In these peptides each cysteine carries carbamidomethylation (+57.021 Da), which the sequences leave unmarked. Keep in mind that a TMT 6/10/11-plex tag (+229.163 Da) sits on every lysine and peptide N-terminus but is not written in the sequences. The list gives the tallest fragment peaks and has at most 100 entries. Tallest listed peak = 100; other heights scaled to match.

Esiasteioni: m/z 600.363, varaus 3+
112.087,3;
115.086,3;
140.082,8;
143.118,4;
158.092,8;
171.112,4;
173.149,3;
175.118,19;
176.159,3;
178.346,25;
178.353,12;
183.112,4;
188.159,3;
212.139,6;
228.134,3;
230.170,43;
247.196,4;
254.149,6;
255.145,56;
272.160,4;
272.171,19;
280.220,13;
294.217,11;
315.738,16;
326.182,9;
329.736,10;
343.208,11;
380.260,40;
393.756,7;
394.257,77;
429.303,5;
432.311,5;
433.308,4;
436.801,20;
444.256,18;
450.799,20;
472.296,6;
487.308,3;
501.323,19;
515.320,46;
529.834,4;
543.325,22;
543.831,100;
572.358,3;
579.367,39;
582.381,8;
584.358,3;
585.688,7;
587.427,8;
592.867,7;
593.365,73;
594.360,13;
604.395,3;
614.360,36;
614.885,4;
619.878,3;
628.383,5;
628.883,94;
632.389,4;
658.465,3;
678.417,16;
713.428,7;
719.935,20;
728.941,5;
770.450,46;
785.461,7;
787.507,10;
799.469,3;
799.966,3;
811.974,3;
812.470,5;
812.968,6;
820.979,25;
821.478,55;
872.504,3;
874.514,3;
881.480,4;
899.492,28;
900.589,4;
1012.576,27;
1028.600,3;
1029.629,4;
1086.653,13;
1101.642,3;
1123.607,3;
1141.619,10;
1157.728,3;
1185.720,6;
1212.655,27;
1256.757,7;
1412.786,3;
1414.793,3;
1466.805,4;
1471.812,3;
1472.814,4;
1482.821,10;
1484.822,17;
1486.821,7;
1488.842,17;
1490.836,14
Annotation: y1 at 175.118; y2 at 272.171; y3 at 343.208; y4 at 444.256; y5 at 543.325; y6 at 614.360; y7 at 713.428; y8 at 770.450; y9 at 899.492; y10 at 1012.576; y11 at 1141.619; y12 at 1212.655; b1 at 587.427; b1(2+) at 294.217; b2 at 658.465; b2(2+) at 329.736; b3 at 787.507; b3(2+) at 394.257; b4 at 900.589; b4(2+) at 450.799; b5 at 1029.629; b5(2+) at 515.320; b6 at 1086.653; b6(2+) at 543.831; b7 at 1185.720; b7(2+) at 593.365; b8 at 1256.757; b8(2+) at 628.883; b9(2+) at 678.417; b10(2+) at 728.941; y1-17 at 158.092; y2-17 at 255.145; y3-17 at 326.182; y9-18 at 881.480; y11-18 at 1123.607; b7-18(2+) at 584.358; b8-18(2+) at 619.878; b10-18(2+) at 719.935; a7 at 1157.728; prec-18(3+) at 594.360; internal-VA-28 at 143.118; internal-VA at 171.112; internal-GVA at 228.134; internal-AVT-18 at 254.149; internal-AVT at 272.160; immonium R-17 at 112.087; whole tag at 230.170
Candidate peptides:
* KAELEGVAVTAPR: high, 99%
Modified residues: only the fixed ones; Theoretical neutral mass: 1798.0718 Da; Matched intensity: 66%; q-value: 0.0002; Observed mass: 1798.067 Da

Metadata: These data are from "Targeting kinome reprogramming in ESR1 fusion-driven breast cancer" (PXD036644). Species in the dataset: Homo sapiens and Mus musculus. Experimental condition: material: patient-derived xenograft tumor; clinical group: ER-positive breast cancer; fraction: 04. The proteins were cleaved with trypsin. Precursors were fragmented using HCD; instrument: LTQ Orbitrap.